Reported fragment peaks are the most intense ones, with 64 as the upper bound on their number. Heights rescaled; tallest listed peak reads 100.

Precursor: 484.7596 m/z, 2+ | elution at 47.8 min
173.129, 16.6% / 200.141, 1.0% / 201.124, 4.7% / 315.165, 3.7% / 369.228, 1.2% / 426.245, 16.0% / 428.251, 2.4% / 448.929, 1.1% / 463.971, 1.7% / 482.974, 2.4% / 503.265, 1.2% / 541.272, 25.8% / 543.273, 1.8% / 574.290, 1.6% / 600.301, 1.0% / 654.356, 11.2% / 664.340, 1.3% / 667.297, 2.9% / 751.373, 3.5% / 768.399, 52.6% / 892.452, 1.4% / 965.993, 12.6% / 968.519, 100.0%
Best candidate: SINLDGPPR [weak, 50%]; or SINIDGPPR [weak, 50%]
Mass alone cannot separate the I and L versions.
Ions assigned (top candidate): parent = 968.519, y7 = 768.399, y5 = 541.272, a2 = 173.129, y4 = 426.245, y6 = 654.356, b2 = 201.124, b3 = 315.165, y7-NH3 = 751.373, b4 = 428.251, b5 = 543.273, y3 = 369.228, b6 = 600.301

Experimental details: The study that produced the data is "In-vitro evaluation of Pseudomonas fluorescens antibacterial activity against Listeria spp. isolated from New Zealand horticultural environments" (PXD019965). The origin of the sample is Pseudomonas fluorescens. Pseudomonas fluorescens isolates from an apple packhouse that inhibit Listeria on solid media were profiled by whole-cell lysate proteomics to compare secretion system proteins, especially the type VI secretion system, among strains. Four strains were analysed. The sample: material: cells; medium: BHI broth; time: 24 h growth; extract: whole-cell lysate, tryptic digest. Digestion enzyme: trypsin. Mass spectrometer: TripleTOF 6600.